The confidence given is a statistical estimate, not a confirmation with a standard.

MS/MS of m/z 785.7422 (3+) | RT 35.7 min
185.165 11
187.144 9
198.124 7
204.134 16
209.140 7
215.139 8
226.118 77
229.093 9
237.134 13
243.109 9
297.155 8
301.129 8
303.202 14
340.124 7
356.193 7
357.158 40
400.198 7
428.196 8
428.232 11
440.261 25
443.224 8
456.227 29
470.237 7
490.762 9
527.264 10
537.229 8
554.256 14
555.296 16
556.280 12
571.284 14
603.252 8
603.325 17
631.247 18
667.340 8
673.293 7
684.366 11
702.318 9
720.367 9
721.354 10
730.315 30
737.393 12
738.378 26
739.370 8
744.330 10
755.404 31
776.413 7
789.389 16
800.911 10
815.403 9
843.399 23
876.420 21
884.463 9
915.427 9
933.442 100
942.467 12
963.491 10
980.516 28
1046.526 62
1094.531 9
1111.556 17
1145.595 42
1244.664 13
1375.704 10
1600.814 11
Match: LTNNQLAPQMVVIGSGEYHVGK 0.99
Mods: none
Formula: C103H167N29O32S
Theoretical neutral mass: 2354.2053 Da
Intensity explained: 79%
Taxon: Aliivibrio salmonicida
Annotated peaks: 204.134 [y2], 303.202 [y3], 440.261 [y4], 603.325 [y5], 789.389 [y7], 876.420 [y8], 933.442 [y9], 1046.526 [y10], 1145.595 [y11], 1244.664 [y12], 1375.704 [y13], 1600.814 [y15], 800.911 [y15^2], 215.139 [b2], 443.224 [b4], 571.284 [b5], 684.366 [b6], 755.404 [b7], 980.516 [b9], 1111.556 [b10], 915.427 [y9-H2O], 884.463 [y17-NH3^2], 554.256 [b5-NH3], 667.340 [b6-NH3], 737.393 [b7-H2O], 738.378 [b7-NH3], 963.491 [b9-NH3], 1094.531 [b10-NH3], 187.144 [a2], 198.124 [internal PQ-CO], 209.140 [internal HV-CO], 226.118 [internal PQ], 229.093 [internal NN], 237.134 [internal HV], 243.109 [internal NQ], 297.155 [internal APQ], 301.129 [internal YH], 356.193 [internal NQL], 357.158 [internal PQM], 400.198 [internal YHV], 428.196 [internal APQM], 456.227 [internal PQMV], 470.237 [internal NNQL], 555.296 [internal PQMVV]

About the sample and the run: The sample analysed here came from Aliivibrio salmonicida LFI1238. Conditions of this sample: strain: LFI1238; medium: minimal medium with 1% beta-chitin as sole carbon source; time: mid-exponential phase. Peptides were produced with trypsin as the protease. Spectra from Q Exactive, fragmentation method HCD.